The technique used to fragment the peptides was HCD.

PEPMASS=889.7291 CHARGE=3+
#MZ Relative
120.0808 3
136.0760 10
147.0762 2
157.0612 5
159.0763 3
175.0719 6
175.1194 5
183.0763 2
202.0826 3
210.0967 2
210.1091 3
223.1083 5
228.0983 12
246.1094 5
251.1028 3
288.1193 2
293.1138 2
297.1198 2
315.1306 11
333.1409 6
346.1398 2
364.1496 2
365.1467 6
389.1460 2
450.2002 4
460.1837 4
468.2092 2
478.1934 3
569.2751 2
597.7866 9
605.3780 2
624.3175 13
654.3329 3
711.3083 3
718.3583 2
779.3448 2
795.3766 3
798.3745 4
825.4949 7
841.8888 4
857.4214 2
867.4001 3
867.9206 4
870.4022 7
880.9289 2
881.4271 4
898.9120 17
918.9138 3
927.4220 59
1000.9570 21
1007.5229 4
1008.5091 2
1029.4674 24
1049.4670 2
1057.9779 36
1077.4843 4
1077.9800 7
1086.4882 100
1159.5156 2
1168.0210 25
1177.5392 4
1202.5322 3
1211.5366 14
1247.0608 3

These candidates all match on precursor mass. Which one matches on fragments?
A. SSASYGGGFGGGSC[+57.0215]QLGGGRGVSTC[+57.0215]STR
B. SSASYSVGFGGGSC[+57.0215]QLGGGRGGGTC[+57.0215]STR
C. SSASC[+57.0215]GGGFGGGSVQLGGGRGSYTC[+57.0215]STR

A, SSASYGGGFGGGSC[+57.0215]QLGGGRGVSTC[+57.0215]STR.

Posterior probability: 99%
Ions assigned: [(1086.49, "y23++"), (927.42, "y19++"), (1057.98, "y22++"), (1168.02, "y24++"), (1029.47, "y21++"), (1000.96, "y20++"), (898.91, "y18++"), (1211.54, "y25++"), (228.10, "b3-H2O"), (315.13, "b4-H2O"), (136.08, "immonium Y"), (597.79, "y12++"), (870.40, "y17++"), (1077.98, "y23-NH3++"), (175.07, "b2"), (365.15, "int SYGG"), (333.14, "b4"), (157.06, "b2-H2O"), (223.11, "int SY-CO"), (246.11, "b3"), (175.12, "y1"), (798.37, "y15++"), (1177.54, "y12-NH3"), (841.89, "y16++"), (1077.48, "y23-H2O++"), (654.33, "y13++"), (1247.06, "y26++"), (202.08, "int GGS"), (478.19, "b5-H2O"), (867.40, "y8"), (918.91, "y19-NH3++"), (251.10, "int SY"), (1202.53, "y25-H2O++"), (159.08, "int SA"), (711.31, "y6"), (120.08, "immonium F"), (147.08, "a2"), (718.36, "y14++"), (1159.52, "y24-NH3++"), (1049.47, "y22-NH3++"), (569.28, "y11++")]